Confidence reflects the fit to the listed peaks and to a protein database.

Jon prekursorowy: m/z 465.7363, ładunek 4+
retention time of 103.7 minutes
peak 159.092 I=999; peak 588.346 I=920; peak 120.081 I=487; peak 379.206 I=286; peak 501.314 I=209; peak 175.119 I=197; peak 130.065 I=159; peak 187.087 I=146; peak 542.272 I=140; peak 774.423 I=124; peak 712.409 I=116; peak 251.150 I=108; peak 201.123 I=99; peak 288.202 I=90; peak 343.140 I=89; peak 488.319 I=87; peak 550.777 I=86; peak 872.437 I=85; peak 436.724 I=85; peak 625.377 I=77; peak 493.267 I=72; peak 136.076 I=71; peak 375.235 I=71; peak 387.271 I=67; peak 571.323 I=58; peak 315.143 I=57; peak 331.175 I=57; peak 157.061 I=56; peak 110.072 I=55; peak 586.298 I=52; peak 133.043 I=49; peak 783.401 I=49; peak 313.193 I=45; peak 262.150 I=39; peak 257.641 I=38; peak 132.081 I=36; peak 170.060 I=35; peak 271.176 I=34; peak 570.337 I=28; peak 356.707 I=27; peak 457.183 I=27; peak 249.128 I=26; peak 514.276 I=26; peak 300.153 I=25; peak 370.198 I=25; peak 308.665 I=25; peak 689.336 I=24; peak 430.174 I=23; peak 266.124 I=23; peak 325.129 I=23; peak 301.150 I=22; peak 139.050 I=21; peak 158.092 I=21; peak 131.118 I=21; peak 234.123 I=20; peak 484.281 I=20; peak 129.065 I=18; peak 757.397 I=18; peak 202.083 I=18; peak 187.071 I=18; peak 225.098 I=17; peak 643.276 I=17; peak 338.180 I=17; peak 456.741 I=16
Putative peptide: IHQYFADLC(cam)SHLLSR - high
Modified residues: carbamidomethylation on C9; Precursor mass error: +0.7 ppm; Matched intensity: 38%; Neutral mass: 1858.916 Da; Order not shown by the fragments: I1-H2
Peak annotations:
| m/z | ion |
|---|---|
| 175.119 | y1 |
| 262.150 | y2 |
| 375.235 | y3 |
| 488.319 | y4 |
| 625.377 | y5 |
| 313.193 | y5²⁺ |
| 712.409 | y6 |
| 356.707 | y6²⁺ |
| 872.437 | y7 |
| 436.724 | y7²⁺ |
| 493.267 | y8²⁺ |
| 550.777 | y9²⁺ |
| 586.298 | y10²⁺ |
| 251.150 | b2 |
| 379.206 | b3 |
| 542.272 | b4 |
| 689.336 | b5 |
| 158.092 | y1-NH3 |
| 514.276 | a4 |
| 300.153 | internal-ADL |
| 338.180 | internal-SHL |
| 110.072 | imm. H |
| 120.081 | imm. F |
| 133.043 | imm. C(cam) |
| 136.076 | imm. Y |

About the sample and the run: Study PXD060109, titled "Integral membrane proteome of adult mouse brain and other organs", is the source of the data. The sample originates from Mus musculus. Sample details: genotype: wild type; material: kidney; extract: integral membrane fraction (carbonate-extracted); time: adult. Protease used: trypsin.